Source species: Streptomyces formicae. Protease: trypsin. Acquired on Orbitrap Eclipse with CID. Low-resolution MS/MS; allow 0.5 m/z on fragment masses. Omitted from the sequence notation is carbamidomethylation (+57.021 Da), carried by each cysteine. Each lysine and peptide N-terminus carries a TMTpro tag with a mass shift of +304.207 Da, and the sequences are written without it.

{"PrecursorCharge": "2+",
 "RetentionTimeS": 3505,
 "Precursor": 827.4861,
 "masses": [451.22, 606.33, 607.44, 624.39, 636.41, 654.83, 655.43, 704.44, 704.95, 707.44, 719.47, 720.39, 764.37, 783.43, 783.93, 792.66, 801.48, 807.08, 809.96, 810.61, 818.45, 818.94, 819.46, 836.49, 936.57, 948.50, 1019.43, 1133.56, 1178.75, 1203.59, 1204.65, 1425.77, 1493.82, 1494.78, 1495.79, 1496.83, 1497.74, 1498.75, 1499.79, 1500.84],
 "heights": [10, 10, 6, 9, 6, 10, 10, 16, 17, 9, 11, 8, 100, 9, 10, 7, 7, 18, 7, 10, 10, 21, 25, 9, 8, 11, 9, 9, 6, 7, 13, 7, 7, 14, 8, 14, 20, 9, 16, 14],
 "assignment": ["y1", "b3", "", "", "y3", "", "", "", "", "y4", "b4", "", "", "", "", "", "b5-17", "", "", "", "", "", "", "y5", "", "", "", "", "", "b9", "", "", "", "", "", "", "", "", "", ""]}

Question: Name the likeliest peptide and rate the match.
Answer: {"TAEIVEANAK": "99%"}

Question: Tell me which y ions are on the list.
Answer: y1, y3, y4 and y5.

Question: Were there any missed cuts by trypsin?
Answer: No, none.

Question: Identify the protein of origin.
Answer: Gamma-glutamyl phosphate reductase (proA, A0A291Q8B3), residues 53 to 62.